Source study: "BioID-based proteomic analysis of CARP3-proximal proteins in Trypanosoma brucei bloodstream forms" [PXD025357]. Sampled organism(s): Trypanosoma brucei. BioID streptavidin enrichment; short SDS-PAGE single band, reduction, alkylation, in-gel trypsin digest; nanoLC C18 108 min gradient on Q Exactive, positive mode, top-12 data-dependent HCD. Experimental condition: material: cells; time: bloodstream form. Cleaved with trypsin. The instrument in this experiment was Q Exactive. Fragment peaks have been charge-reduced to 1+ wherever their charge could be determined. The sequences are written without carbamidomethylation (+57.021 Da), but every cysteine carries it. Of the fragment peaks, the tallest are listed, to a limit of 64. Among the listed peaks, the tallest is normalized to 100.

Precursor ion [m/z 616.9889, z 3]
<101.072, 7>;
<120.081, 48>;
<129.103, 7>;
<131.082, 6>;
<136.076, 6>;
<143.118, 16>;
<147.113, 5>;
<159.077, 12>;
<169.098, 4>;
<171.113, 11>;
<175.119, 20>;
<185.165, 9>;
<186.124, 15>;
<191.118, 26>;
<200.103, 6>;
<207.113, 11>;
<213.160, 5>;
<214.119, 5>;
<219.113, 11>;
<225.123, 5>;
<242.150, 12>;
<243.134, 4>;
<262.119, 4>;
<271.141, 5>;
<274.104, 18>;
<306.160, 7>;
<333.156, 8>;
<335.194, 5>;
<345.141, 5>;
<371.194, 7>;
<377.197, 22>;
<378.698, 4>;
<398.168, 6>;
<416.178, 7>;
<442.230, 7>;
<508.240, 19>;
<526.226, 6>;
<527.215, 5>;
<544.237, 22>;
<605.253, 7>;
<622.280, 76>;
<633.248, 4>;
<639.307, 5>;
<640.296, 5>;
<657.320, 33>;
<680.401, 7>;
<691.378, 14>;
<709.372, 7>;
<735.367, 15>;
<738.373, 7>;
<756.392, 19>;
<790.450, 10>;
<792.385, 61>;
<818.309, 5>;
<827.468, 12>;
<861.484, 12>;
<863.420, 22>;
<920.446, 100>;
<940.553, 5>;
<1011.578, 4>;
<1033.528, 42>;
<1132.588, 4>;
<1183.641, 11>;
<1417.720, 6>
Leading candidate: AFNVSFGDALFYELKK (0.99)
Mods: none
Molecular formula: C89H129N19O24
Calculated mass: 1847.9458 Da
Precursor mass error: -0.5 ppm
Bonds covered: 8 of 15
Source protein: Short-chain dehydrogenase, putative (Tb05.30H13.140, Q57VE2)
Neutral mass: 1847.945 Da
Annotated peaks: {"imm F": 120.081, "y1-H2O": 129.103, "imm Y": 136.076, "y1": 147.113, "a2": 191.118, "b2": 219.113, "b3": 333.156, "y5": 680.401, "y12²⁺": 709.372, "y6": 827.468, "y7": 940.553, "y10": 1183.641}